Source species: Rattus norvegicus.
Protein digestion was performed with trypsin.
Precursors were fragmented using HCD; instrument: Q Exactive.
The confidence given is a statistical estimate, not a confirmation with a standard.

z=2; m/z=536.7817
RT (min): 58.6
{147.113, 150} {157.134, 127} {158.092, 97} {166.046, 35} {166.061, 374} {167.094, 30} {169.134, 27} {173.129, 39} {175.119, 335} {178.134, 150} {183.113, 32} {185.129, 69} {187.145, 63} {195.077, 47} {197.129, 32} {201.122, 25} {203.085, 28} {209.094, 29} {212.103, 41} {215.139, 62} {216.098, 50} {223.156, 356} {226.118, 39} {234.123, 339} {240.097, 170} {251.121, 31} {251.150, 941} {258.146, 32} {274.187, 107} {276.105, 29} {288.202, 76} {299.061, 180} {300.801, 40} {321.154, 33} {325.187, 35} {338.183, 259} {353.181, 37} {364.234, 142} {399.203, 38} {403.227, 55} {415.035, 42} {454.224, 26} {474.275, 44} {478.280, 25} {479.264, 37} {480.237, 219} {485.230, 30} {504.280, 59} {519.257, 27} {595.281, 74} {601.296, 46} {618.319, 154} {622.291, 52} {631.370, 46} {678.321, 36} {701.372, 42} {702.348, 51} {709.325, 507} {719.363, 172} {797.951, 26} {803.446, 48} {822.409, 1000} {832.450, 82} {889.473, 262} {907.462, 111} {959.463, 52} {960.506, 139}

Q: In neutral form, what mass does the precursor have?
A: 1071.549 Da, which is the difference m/z − 1.00728 multiplied by 2.

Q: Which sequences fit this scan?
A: {"LHLNQEYR": "99%"}

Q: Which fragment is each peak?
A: 158.092 -> y1-NH3+; 175.119 -> y1+; 223.156 -> a2+; 251.150 -> b2+; 321.154 -> y2-NH3+; 338.183 -> y2+; 364.234 -> b3+; 478.280 -> b4+; 480.237 -> y7++; 595.281 -> y4+; 709.325 -> y5+; 822.409 -> y6+; 959.463 -> y7+

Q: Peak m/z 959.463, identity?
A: Peak at m/z 959.463, assigned y7+: the last 7 residues (HLNQEYR), charge 1+.